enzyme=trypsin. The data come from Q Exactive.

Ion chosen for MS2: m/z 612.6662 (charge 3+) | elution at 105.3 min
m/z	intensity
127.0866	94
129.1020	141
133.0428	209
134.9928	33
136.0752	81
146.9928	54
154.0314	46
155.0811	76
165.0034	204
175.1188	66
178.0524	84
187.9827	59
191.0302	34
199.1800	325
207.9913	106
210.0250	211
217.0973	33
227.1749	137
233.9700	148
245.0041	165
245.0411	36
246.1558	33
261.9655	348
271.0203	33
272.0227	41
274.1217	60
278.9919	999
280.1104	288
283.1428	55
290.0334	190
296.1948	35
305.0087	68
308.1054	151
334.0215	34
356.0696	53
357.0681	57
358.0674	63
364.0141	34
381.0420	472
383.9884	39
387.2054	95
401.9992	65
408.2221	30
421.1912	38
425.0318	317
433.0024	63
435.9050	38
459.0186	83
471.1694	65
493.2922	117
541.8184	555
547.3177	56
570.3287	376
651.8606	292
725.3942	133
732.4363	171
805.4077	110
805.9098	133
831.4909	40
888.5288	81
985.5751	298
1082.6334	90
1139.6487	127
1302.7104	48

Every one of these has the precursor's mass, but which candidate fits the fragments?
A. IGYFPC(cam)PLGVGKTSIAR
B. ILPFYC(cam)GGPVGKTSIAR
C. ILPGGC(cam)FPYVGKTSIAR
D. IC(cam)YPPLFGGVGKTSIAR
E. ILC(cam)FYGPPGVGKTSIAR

E, peptide ILC(cam)FYGPPGVGKTSIAR.

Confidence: very high, 99%
Assigned peaks:
133.04,C(cam) immonium
136.08,Y immonium
175.12,y1
199.18,a2
227.17,b2
246.16,y2
387.21,b3
408.22,int PPGVG
421.19,int LC(cam)F
471.17,int C(cam)FY
493.29,y10^2+
541.82,y11^2+
547.32,y5
570.33,y12^2+
651.86,y13^2+
725.39,y14^2+
732.44,y7
805.41,y15^2+
805.91,y15^2+ isotope
888.53,y9
985.58,y10
1082.63,y11
1139.65,y12
1302.71,y13